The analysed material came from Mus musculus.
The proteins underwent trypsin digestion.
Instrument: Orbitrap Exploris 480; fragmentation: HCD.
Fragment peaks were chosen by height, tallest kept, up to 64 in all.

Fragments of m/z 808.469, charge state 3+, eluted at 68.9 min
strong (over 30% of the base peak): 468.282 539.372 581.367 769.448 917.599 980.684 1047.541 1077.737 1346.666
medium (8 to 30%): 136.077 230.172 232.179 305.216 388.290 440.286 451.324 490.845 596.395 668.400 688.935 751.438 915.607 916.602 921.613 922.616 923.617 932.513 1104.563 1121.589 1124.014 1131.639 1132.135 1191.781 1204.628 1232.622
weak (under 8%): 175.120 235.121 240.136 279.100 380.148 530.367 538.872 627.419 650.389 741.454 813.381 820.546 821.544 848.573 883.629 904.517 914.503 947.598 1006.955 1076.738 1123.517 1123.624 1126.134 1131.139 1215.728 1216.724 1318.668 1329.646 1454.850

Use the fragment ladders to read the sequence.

With m/z 808.469 and charge 3+, the precursor has a neutral mass of 2422.385 Da.

y ladder, starting at 19.018 for water plus a proton, read from the C-terminus:
y1 451.324: +432.306 = K(+304.21)
y2 883.629: +432.305 = K(+304.21)
y3 980.684: +97.055 = P
y4 1077.737: +97.053 = P
y5 1191.781: +114.044 = N
Step from the last y ion to MH+: 1231.61 = a stretch of undetermined residues

We read the b series from the N-terminus, starting from a proton (1.007):
b1 468.282: +467.275 = Y with the terminal +304.21
b2 581.367: +113.085 = L/I
b3 668.400: +87.033 = S
b4 769.448: +101.048 = T
b5 932.513: +163.065 = Y
b6 1047.541: +115.028 = D
b7 1104.563: +57.022 = G
b8 1232.622: +128.059 = Q
b9 1346.666: +114.044 = N

[+304.2071]-YLSTYDGQNPPK[+304.2071]K[+304.2071] matches; calculated mass 2422.368 Da. The masses do not tell L from I, so that choice is not read from the ladders.

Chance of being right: 99%
Fragment ions:
* 539.37 = y4^2
* 1077.74 = y4
* 468.28 = b1
* 581.37 = b2
* 1047.54 = b6
* 980.68 = y3
* 1346.67 = b9
* 769.45 = b4
* 668.40 = b3
* 136.08 = Imm-Y
* 451.32 = y1
* 1232.62 = b8
* 305.22 = tag ion
* 751.44 = b4-18
* 932.51 = b5
* 1104.56 = b7
* 596.40 = y5^2
* 440.29 = a1
* 688.94 = y7^2
* 490.85 = y3^2
* 1191.78 = y5
* 1204.63 = a8
* 883.63 = y2
* 279.10 = int YD
* 530.37 = int PK[+304.2071]
* 1318.67 = a9
* 1329.65 = b9-17
* 650.39 = b3-18
* 627.42 = int PPK[+304.2071]
* 904.52 = a5
* 741.45 = a4
* 914.50 = b5-18
* 380.15 = int TYD